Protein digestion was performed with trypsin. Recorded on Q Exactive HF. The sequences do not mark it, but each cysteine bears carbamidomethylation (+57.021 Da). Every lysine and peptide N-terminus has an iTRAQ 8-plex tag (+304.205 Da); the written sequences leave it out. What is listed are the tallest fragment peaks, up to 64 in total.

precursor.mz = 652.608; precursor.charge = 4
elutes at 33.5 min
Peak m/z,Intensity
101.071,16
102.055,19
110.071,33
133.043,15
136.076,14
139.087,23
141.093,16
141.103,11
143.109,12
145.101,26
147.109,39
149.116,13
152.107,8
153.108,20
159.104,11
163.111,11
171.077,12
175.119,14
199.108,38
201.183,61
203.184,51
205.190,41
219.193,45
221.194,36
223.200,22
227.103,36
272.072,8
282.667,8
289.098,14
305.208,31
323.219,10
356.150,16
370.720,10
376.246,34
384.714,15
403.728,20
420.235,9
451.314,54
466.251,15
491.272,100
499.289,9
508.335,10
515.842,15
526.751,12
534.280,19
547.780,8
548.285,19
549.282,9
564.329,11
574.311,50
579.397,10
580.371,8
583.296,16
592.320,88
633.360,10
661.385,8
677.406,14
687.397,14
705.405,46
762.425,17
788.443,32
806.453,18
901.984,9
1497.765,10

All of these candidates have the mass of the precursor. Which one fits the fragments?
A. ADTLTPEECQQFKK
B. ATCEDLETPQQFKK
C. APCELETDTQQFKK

ADTLTPEECQQFKK, candidate A.

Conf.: near certain
Ions assigned:
Q immonium 101.071
E immonium 102.055
C(cam) immonium 133.043
tag ion 305.208
b1 376.246
y1 451.314
b2 491.272
y3^2 515.842
a3 564.329
b3-H2O 574.311
b3 592.320
a4 677.406
b4-H2O 687.397
b4 705.405
y7^2 788.443
b5 806.453